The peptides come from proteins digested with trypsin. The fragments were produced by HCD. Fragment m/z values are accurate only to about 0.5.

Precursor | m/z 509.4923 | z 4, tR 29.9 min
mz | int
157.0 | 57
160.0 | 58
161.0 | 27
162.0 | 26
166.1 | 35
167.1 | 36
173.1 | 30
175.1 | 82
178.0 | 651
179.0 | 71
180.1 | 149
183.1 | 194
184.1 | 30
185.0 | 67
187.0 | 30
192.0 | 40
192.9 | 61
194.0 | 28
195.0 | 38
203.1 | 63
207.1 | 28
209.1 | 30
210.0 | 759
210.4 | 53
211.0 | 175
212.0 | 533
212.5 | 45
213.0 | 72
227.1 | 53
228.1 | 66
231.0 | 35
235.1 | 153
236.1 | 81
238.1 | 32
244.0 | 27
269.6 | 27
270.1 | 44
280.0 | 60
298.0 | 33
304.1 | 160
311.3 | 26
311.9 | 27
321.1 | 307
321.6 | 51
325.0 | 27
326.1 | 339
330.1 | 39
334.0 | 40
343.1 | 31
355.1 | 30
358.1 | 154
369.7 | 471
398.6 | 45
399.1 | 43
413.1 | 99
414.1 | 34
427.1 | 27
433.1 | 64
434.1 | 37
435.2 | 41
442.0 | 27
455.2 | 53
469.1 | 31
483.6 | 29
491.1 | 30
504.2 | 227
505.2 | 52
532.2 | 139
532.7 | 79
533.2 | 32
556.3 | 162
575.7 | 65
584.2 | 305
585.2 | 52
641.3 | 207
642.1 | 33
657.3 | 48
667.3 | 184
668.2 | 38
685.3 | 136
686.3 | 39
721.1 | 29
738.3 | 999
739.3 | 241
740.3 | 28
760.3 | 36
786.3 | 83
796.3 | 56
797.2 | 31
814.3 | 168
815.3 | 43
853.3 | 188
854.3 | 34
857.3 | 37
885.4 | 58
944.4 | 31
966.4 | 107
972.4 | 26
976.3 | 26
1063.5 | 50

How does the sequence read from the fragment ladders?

The precursor's neutral mass is 2033.940 Da, given m/z 509.4923 and charge 4+.

y-ion series, C-terminus onward, starting at 19.018 (water plus a proton):
y1 175.1: +156.1 = R
y2 304.1: +129.0 = E
y3 433.1: +129.0 = E
y4 504.2: +71.1 = A
y5 641.3: +137.1 = H
y6 738.3: +97.0 = P
y7 853.3: +115.0 = D
y8 966.4: +113.1 = L/I
y9 1063.5: +97.1 = P
Delta (MH+ - last y): 971.4 = an unread stretch

From the N-terminus, the b series, with one proton (1.007) as its origin:
b2 244.0: +243.0 = possibly D + K/Q, or E + N, or G + W, or R + S
b(n) 358.1: +114.1 = possibly N, or G + G
b(n) 455.2: +97.1 = P
b(n) 584.2: +129.0 = E
b(n) 685.3: +101.1 = T
b(n) 814.3: +129.0 = E
b(n) 885.4: +71.1 = A
b(n) 972.4: +87.0 = S

Together the steps give <gap 243.0><gap 114.1>PETEASPLDPHAEER, with each open stretch written as its mass. Read L as L or I.

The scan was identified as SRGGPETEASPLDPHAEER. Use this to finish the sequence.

The gap of 243.0 is SR, calculated 243.133.
The gap of 114.1 is GG, calculated 114.043.
The peptide's calculated mass is 2033.940 Da.

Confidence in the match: 99%
Peak assignments: y_1-H2O+ at 157.0, y_1+ at 175.1, b_4++ at 180.1, b_2-NH3+ at 227.1, b_2+ at 244.0, y_2+ at 304.1, y_5++ at 321.1, b_4+ at 358.1, y_6++ at 369.7, y_3+ at 433.1, b_5+ at 455.2, y_4+ at 504.2, y_4+ isotope at 505.2, y_9++ at 532.2, a_6+ at 556.3, b_6+ at 584.2, b_6+ isotope at 585.2, y_5+ at 641.3, y_5+ isotope at 642.1, b_7+ at 685.3, b_7+ isotope at 686.3, y_6+ at 738.3, y_6+ isotope at 739.3, a_8+ at 786.3, b_8-H2O+ at 796.3, b_8-H2O+ isotope at 797.2, b_8+ at 814.3, b_8+ isotope at 815.3, y_7+ at 853.3, y_7+ isotope at 854.3, b_9+ at 885.4, y_8+ at 966.4, b_10+ at 972.4, y_9+ at 1063.5